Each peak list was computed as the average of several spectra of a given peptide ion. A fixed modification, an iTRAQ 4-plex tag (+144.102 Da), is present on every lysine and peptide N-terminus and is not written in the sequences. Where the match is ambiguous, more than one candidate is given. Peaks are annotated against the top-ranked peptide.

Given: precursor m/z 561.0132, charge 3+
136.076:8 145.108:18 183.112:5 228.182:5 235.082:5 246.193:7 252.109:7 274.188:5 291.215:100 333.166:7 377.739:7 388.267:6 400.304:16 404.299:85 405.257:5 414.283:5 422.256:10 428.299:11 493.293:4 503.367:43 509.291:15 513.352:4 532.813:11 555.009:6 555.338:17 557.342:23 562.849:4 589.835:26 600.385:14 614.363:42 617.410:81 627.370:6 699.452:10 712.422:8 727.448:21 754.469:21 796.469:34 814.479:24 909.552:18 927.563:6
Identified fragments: y1 = 291.215, y2 = 404.299, y3 = 503.367, y4 = 617.410, y5 = 754.469, y5++ = 377.739, y9++ = 562.849, y10++ = 627.370, y12++ = 712.422, b3 = 428.299, b4 = 557.342, b5 = 614.363, b6 = 727.448, b7 = 814.479, b8 = 927.563, b9++ = 532.813, b10++ = 589.835, y1-NH3 = 274.188, y4-NH3 = 600.385, b7-H2O = 796.469, b8-H2O = 909.552, a3 = 400.304, a6 = 699.452, p-H2O+++ = 555.009, p-NH3+++ = 555.338, int HN = 252.109, whole tag = 145.108
Candidate sequences:
  LGIEGLSLHNVLK (99%)
Bond coverage: 11 of 12

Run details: The sample material stems from Plasmodium falciparum. Fragmented by HCD.